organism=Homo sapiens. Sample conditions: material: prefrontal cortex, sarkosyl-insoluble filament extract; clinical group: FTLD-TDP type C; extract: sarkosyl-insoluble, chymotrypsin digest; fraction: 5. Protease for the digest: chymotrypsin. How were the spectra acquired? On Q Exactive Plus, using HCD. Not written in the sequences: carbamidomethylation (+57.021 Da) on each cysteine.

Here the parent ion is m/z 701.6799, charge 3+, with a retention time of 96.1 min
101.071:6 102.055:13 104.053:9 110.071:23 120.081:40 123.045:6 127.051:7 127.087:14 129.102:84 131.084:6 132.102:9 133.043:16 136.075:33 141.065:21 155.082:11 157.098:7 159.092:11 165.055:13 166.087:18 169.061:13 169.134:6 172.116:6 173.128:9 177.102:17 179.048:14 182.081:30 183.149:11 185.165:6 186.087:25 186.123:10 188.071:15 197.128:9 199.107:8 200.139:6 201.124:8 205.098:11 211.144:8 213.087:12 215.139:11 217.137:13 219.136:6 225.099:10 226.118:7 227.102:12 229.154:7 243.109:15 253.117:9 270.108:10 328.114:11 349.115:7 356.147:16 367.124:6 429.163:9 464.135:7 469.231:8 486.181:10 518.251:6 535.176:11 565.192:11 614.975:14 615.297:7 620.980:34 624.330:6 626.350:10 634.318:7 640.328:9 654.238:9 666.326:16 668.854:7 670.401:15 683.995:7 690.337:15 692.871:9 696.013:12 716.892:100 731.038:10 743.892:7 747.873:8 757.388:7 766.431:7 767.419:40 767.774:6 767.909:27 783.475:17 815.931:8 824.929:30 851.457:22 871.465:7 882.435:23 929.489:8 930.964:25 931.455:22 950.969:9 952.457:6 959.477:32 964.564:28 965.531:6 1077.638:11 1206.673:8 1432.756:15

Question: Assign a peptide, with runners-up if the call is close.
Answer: ANGPDDTPEEILARIGSGKY (99%)

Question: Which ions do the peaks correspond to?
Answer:
* 182.081 = y1 +Y
* 624.330 = y6
* 851.457 = y8 +AR
* 964.564 = y9 +L
* 1077.638 = y10 +I
* 1206.673 = y11 +E
* 1432.756 = y13 +PE
* 716.892 = y13++
* 767.419 = y14++ +T
* 824.929 = y15++ +D
* 882.435 = y16++ +D
* 930.964 = y17++ +P
* 620.980 = y17+++
* 959.477 = y18++ +G
* 186.087 = b2 +AN
* 243.109 = b3 +G
* 815.931 = y15-H2O++
* 950.969 = y18-NH3++
* 169.061 = b2-NH3
* 225.099 = b3-H2O
* 654.238 = b7-NH3
* 696.013 = p-NH3+++
* 270.108 = int. GPD
* 328.114 = int. PDD
* 356.147 = int. PEE
* 429.163 = int. PDDT
* 469.231 = int. PEEI
* 102.055 = immonium E
* 136.075 = immonium Y